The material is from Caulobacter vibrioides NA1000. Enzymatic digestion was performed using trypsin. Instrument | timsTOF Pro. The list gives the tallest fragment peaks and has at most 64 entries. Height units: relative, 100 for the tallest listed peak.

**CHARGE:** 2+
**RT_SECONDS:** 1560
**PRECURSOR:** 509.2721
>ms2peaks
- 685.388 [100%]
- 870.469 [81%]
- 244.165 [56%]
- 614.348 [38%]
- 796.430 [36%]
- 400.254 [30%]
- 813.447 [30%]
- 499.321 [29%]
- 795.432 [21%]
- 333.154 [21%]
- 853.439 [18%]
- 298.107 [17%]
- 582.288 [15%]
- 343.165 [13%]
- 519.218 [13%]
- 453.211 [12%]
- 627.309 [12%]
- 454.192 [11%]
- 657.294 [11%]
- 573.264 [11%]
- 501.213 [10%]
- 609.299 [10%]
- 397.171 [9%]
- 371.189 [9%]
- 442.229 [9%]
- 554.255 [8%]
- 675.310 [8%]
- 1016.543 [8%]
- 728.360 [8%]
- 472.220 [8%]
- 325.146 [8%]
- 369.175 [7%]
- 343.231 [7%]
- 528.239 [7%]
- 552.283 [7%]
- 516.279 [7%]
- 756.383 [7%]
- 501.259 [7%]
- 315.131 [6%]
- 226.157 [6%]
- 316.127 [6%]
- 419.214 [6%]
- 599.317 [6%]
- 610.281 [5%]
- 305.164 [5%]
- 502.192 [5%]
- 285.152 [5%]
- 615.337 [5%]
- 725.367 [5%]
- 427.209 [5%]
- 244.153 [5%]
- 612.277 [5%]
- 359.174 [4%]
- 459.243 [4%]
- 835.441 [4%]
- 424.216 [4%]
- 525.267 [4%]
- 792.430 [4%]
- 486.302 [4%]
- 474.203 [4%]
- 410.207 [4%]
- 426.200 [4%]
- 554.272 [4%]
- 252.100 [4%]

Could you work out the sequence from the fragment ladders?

Converting the precursor at m/z 509.2721 (2+) to neutral mass gives 1016.530 Da.

Take water plus a proton (19.018) as the start and read the y series from the C-terminus:
y2 244.165: +225.147 = a gap that fits K + P (order open)
y3 343.231: +99.066 = V
y4 400.254: +57.023 = G
y5 499.321: +99.067 = V
y6 614.348: +115.027 = D
y7 685.388: +71.040 = A
y8 813.447: +128.059 = Q
y9 870.469: +57.022 = G
From: last y ion; to: whole peptide (MH+); difference: 147.07 = F

The b-ion series, read from the N-terminus, with a start of 1.007 (one proton):
b 333.154: +332.147 = an unassigned stretch
b 519.218: +186.064 = a gap that fits W, or A + D, or E + G (order open)
b 675.310: +156.092 = a gap that fits R, or G + V (order open)
End of the b ladder to MH+ - H2O: 324.22 = an unassigned stretch

These steps get as far as FGQADVGV(225.147 Da), leaving the gaps open.

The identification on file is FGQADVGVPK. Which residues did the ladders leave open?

Gap 225.147 -> PK (225.148)
Calculated mass 1016.529 Da; observed 1016.530 Da.

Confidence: 0.99
Explained peaks:
y2-H2O	226.157
y2	244.165
a3	305.164
internal QAD	315.131
b3-NH3	316.127
b3	333.154
y3	343.231
internal DVGV	371.189
y4	400.254
y5	499.321
b5-H2O	501.213
b5-NH3	502.192
b5	519.218
y6	614.348
b7-H2O	657.294
b7	675.310
y7	685.388
y8-H2O	795.432
y8-NH3	796.430
y8	813.447
y9-NH3	853.439
y9	870.469